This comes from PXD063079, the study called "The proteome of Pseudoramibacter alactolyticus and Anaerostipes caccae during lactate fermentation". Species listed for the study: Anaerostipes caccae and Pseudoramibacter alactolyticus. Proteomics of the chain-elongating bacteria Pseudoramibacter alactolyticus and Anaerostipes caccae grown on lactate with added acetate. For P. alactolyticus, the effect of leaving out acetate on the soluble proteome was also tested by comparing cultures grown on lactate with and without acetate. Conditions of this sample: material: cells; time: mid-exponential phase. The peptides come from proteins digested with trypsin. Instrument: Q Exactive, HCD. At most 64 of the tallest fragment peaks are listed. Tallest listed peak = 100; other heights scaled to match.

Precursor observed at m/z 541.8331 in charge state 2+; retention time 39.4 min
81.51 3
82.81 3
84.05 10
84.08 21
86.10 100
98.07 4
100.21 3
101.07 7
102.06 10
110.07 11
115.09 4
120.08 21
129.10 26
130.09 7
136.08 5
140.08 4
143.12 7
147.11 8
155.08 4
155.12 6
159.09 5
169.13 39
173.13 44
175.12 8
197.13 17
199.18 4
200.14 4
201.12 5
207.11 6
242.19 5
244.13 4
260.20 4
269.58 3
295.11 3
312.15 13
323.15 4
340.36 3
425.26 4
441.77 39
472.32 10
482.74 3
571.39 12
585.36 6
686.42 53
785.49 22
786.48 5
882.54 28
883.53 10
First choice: SIPVDVAIIR
Match confidence: confident, 99%
Other candidates: none
Elemental formula: C49H87N13O14
Error: +1.9 ppm
Share of listed intensity explained: 62%
Bond coverage: 6 of 9
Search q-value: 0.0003
From protein: CoA transferase (ANACAC_03257, B0MH20)
Protein positions: 134-143
Residues whose order the peaks leave open: S1-I2, A7-I9
Fragment annotation:
m/z 175.12: y1+
m/z 472.32: y4+
m/z 571.39: y5+
m/z 686.42: y6+
m/z 785.49: y7+
m/z 882.54: y8+
m/z 441.77: y8++
m/z 201.12: b2+
m/z 173.13: a2+
m/z 169.13: internal PV-CO
m/z 197.13: internal PV
m/z 312.15: internal PVD
m/z 86.10: Imm-L/I